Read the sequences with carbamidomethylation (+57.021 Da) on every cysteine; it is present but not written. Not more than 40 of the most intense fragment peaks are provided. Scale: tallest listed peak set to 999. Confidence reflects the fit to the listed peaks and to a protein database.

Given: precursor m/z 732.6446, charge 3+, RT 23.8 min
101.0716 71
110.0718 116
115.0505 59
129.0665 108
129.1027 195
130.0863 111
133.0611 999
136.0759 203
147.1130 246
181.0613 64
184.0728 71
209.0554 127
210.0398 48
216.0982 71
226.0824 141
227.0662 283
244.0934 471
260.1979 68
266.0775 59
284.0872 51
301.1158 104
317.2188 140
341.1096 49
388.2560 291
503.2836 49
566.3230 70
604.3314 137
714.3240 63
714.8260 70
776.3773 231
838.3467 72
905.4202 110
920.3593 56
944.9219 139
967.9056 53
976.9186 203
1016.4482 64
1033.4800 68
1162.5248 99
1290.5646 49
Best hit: not identified

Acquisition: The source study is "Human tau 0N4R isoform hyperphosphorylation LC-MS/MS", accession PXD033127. The sample originates from Homo sapiens. Proteins were subjected to digestion with trypsin. Instrument of acquisition: Q Exactive.